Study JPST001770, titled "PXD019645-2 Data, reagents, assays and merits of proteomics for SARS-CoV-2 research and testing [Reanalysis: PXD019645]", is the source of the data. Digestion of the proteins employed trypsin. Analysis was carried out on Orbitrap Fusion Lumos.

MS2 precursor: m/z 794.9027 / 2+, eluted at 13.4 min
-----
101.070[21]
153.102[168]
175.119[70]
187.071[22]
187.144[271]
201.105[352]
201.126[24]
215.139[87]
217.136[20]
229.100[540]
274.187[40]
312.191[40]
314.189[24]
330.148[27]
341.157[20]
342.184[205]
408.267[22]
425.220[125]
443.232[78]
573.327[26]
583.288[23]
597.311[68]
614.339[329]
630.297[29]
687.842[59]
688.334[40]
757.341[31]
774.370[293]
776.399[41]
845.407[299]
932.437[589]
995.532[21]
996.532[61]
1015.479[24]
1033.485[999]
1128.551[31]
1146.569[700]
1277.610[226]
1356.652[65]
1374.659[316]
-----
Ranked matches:
- TLPMLTSAC[Carbamidomethyl]PGWVR [confident]
Precursor mass error: +0.4 ppm | Intensity explained: 91% | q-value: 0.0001 | Precursor neutral mass: 1587.791 Da | Order not shown by the fragments: T1-L2, P10-W12
Identified fragments:
- 175.119: y1
- 187.144: a2
- 201.105: int. PM-CO
- 215.139: b2
- 229.100: int. PM
- 274.187: y2
- 312.191: b3
- 341.157: int. PGW
- 342.184: int. LPM
- 425.220: b4-H2O
- 443.232: b4
- 597.311: y5-NH3
- 614.339: y5
- 630.297: y11-H2O++
- 757.341: y6-NH3
- 774.370: y6
- 845.407: y7
- 932.437: y8
- 1015.479: y9-H2O
- 1033.485: y9
- 1128.551: y10-H2O
- 1146.569: y10
- 1277.610: y11
- 1356.652: y12-H2O
- 1374.659: y12